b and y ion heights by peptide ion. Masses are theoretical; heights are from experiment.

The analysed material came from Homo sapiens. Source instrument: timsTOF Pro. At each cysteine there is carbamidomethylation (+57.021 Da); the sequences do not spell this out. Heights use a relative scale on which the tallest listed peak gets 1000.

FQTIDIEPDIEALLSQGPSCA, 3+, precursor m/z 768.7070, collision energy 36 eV
250.09 (762) = y2 | 276.13 (524) = b2 | 377.18 (720) = b3 | 434.17 (738) = y4 |
490.27 (1000) = b4 | 491.19 (518) = y5 | 605.29 (345) = b5 | 619.25 (220) = y6 |
706.28 (387) = y7 | 718.38 (452) = b6 | 819.37 (536) = y8 | 847.42 (685) = b7

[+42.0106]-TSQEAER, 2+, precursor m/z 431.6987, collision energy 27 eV
359.16 (958) = b3 | 375.20 (1000) = y3 | 504.24 (746) = y4 | 632.30 (525) = y5 |
688.28 (559) = b6

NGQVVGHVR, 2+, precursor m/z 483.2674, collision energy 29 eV
300.13 (371) = b3 | 567.34 (888) = y5 | 666.40 (1000) = y6 | 794.46 (730) = y7 |
851.48 (944) = y8

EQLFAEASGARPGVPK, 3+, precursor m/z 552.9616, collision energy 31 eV
244.17 (667) = y2 | 258.11 (812) = b2 | 371.19 (503) = b3 | 470.27 (527) = y10^2 |
497.31 (406) = y5 | 534.79 (624) = y11^2 | 570.31 (630) = y12^2 | 589.30 (563) = b5 |
643.85 (1000) = y13^2 | 700.39 (606) = y14^2 | 764.42 (751) = y15^2 | 868.50 (788) = y9 |
939.54 (394) = y10 | 1068.58 (182) = y11 | 1139.62 (249) = y12

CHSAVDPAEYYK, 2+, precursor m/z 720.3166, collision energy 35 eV
298.10 (943) = b2 | 310.18 (756) = y2 | 456.17 (676) = b4 | 473.24 (744) = y3 |
555.23 (528) = b5 | 602.28 (523) = y4 | 670.26 (642) = b6 | 770.37 (915) = y6 |
838.35 (386) = b8 | 885.40 (534) = y7 | 967.39 (619) = b9 | 984.47 (1000) = y8 |
1055.50 (460) = y9 | 1130.46 (540) = b10 | 1142.54 (528) = y10 | 1293.52 (426) = b11

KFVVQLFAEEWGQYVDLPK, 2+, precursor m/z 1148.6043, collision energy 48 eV
244.17 (1000) = y2 | 472.28 (585) = y4 | 602.37 (467) = b5 | 715.45 (441) = b6 |
734.41 (421) = y6 | 862.52 (322) = b7 | 919.49 (375) = y8 | 933.56 (434) = b8 |
1105.57 (592) = y9 | 1191.64 (283) = b10 | 1363.65 (572) = y11

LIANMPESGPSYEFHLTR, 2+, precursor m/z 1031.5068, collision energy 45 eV
412.26 (1000) = b4 | 526.31 (456) = y4 | 543.30 (951) = b5 | 673.38 (693) = y5 |
802.42 (940) = y6 | 1149.57 (852) = y9 | 1206.59 (327) = y10 | 1519.72 (495) = y13

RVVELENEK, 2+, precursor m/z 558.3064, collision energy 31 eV
390.20 (368) = y3 | 484.29 (590) = b4 | 519.24 (465) = y4 | 597.37 (694) = b5 |
632.32 (1000) = y5 | 726.41 (646) = b6 | 840.46 (611) = b7 | 860.44 (625) = y7 |
969.50 (389) = b8

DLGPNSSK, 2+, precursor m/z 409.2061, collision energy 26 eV
229.12 (214) = b2 | 234.14 (288) = y2 | 321.18 (273) = y3 | 435.22 (320) = y4 |
532.27 (229) = y5 | 589.29 (1000) = y6 | 702.38 (214) = y7